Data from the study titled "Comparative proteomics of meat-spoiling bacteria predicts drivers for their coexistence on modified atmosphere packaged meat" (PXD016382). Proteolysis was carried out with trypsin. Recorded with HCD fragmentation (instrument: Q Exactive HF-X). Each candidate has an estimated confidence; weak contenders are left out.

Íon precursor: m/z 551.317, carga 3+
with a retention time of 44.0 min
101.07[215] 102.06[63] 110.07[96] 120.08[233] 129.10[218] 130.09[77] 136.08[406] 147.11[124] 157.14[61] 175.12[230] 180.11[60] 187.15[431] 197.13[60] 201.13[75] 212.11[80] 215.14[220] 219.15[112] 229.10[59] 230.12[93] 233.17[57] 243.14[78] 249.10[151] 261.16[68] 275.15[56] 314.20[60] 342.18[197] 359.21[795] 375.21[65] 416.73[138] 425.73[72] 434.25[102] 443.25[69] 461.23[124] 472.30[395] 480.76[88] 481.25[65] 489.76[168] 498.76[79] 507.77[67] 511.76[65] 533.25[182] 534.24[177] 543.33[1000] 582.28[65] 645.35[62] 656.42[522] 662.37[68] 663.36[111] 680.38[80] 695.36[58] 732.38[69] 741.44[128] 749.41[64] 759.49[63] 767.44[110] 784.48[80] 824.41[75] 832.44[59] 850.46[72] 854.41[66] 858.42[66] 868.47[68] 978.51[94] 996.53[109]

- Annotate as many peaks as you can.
  y1+ at 175.12; y3+ at 359.21; y3++ at 180.11; y4+ at 472.30; y5+ at 543.33; y6+ at 656.42; y7+ at 784.48; b2+ at 230.12; b6+ at 680.38; b8+ at 868.47; b9+ at 996.53; b9++ at 498.76; y3-NH3+ at 342.18; b2-H2O+ at 212.11; b5-H2O++ at 275.15; b6-H2O+ at 662.37; b6-NH3+ at 663.36; b7-H2O+ at 749.41; b7-H2O++ at 375.21; b8-H2O+ at 850.46; b8-H2O++ at 425.73; b9-H2O+ at 978.51; b9-H2O++ at 489.76; a1+ at 101.07; int(TL-CO) at 187.15; int(TL-H2O) at 197.13; int(SL) at 201.13; int(TL) at 215.14; imm H at 110.07

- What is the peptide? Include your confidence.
  QTLHSLSTQLAIPSR
ID confidence: confident